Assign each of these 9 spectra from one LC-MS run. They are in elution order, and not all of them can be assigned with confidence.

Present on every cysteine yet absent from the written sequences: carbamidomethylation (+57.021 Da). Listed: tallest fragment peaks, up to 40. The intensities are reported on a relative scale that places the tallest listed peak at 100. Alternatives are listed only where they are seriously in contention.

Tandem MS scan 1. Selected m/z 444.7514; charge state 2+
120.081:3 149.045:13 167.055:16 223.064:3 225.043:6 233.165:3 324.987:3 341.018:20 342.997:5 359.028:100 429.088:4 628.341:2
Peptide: FIESHKK
Probability correct: 0.60
Could also be: none
Annotated peaks: a2 (233.165); immonium F (120.081); y5 (628.341)

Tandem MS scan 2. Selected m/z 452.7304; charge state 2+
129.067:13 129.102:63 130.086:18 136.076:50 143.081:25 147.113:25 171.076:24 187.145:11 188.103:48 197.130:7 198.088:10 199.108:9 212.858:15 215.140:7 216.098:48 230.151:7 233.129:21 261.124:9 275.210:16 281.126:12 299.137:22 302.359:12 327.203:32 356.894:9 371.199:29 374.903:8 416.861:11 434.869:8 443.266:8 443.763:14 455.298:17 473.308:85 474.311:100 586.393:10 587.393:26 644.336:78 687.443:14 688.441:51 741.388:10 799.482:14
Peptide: YPPNSAQK
Probability correct: 0.90
Could also be: none
Molecular formula: C40H61N11O13
Protein match: Fatty aldehyde dehydrogenase HFD1 (HFD1, Q04458)
Residues whose order the peaks leave open: P3-Q7
Annotated peaks: y6 (644.336); y1-H2O (129.102); immonium Y (136.076); y7++ (371.199); y1 (147.113); int. PNS (299.137); a2 (233.129); y1-NH3 (130.086); int. PNS-H2O (281.126); y7 (741.388); b2 (261.124)

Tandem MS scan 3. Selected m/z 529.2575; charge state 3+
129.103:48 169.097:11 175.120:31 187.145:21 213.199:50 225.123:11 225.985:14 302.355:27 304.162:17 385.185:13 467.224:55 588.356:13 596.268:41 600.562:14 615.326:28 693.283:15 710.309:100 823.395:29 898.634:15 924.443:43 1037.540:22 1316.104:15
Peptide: M[+15.9949]TGDKLTINEYER
Probability correct: 0.99
Could also be: none
Molecular formula: C66H108N18O25S
Protein match: ATP-dependent RNA helicase SUV3, mitochondrial (SUV3, P32580)
Residues whose order the peaks leave open: M1-L6
Annotated peaks: y5 (710.309); y3 (467.224); y7 (924.443); y4 (596.268); y1 (175.120); y6 (823.395); y2 (304.162); y5-NH3 (693.283)

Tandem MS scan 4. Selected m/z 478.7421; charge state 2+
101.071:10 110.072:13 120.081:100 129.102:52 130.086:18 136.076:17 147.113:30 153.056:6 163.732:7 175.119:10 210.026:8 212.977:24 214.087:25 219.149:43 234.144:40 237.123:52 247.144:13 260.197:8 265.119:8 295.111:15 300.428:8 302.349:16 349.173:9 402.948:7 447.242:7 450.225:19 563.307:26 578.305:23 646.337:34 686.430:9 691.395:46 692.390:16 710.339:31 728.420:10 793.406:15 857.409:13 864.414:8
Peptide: VFM[+15.9949]LTDSK
Probability correct: 0.99
Could also be: none
Molecular formula: C42H69N9O14S
Protein match: ATP-dependent RNA helicase MRH4, mitochondrial (MRH4, P53166)
Residues whose order the peaks leave open: none
Annotated peaks: immonium F (120.081); y1-H2O (129.102); a2 (219.149); y2 (234.144); y6 (710.339); y1 (147.113); y5 (563.307); y4 (450.225); y1-NH3 (130.086); y7-CH4SO (793.406); int. FM[+15.9949] (295.111); b2 (247.144); y7 (857.409); y3 (349.173)

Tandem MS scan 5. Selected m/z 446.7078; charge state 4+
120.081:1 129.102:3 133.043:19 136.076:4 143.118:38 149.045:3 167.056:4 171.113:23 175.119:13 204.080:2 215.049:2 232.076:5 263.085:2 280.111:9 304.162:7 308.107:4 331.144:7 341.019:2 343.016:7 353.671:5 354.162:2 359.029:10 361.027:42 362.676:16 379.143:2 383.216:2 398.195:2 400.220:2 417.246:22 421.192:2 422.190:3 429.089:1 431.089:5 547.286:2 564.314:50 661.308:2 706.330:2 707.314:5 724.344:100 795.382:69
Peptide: TKQYGDMVEAYDHAR
Probability correct: 0.60
Could also be: none
Annotated peaks: y1 (175.119); immonium Y (136.076); y7-H2O++ (422.190); y3 (383.216); y5 (661.308)

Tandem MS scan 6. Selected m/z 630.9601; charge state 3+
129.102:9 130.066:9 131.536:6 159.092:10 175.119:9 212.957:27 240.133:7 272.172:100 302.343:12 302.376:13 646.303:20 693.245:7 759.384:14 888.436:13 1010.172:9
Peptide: EKNSEWTQELVCDPR
Probability correct: 0.90
Could also be: none
Molecular formula: C79H123N23O29S
Protein match: Mitochondrial import inner membrane translocase subunit TIM54 (TIM54, P47045)
Residues whose order the peaks leave open: E1-E9, V11-D13
Annotated peaks: y2 (272.172); y5 (646.303); y6 (759.384); immonium W (159.092); y1 (175.119); b2-H2O (240.133)

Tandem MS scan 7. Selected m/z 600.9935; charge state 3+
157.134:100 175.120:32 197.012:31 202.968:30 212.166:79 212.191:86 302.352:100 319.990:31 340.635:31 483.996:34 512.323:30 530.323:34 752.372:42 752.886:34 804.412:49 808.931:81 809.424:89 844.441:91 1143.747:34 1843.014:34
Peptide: IALSDRELVNCILER
Probability correct: 0.90
Could also be: none
Molecular formula: C76H133N23O25S
Protein match: Pentamidine resistance factor, mitochondrial (PNT1, P38969)
Residues whose order the peaks leave open: S4-V9, N10-C11, I12-E14
Annotated peaks: a2 (157.134); y14++ (844.441); y13++ (808.931); y6 (804.412); y12++ (752.372); y4 (530.323); y1 (175.120); y4-H2O (512.323)

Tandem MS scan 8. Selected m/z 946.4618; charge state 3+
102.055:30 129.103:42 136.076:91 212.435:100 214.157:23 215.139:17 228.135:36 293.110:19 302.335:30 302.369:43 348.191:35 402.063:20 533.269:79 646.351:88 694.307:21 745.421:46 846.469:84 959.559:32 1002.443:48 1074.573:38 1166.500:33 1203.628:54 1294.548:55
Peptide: KLSNEDADEYEVQLEDITVLNASNK
Probability correct: 0.90
Could also be: none
Molecular formula: C120H193N31O48
Protein match: Aspartate--tRNA ligase, mitochondrial (MSD1, P15179)
Residues whose order the peaks leave open: K1-E9, Y10-E11, V12-L14, N21-A22, S23-K25
Annotated peaks: immonium Y (136.076); y6 (646.351); y8 (846.469); y5 (533.269); b11 (1294.548); y11 (1203.628); b9 (1002.443); y7 (745.421); y1-H2O (129.103); y10 (1074.573); int. VQ (228.135); y3 (348.191); y9 (959.559); immonium E (102.055); int. IT (215.139)

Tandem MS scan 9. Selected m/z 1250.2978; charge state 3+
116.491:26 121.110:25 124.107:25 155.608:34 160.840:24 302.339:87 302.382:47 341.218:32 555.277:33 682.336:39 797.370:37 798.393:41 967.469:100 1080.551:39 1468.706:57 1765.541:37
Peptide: NLLPGSDSQLISIPTNLESTSIICDLGLDVFCTR
Probability correct: 0.60
Could also be: none
Annotated peaks: y8 (967.469); y12 (1468.706); y5 (682.336); y9 (1080.551); y6 (797.370); int. PTNLE (555.277); b3 (341.218)

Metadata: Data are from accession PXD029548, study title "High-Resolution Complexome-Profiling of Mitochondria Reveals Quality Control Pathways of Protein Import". Taxon: Saccharomyces cerevisiae. Experimental condition: material: isolated mitochondria; extract: digitonin-solubilised protein complexes, blue native gel slice; fraction: gel slice 113. Digested with trypsin. Instrument of acquisition: Orbitrap Exploris 480.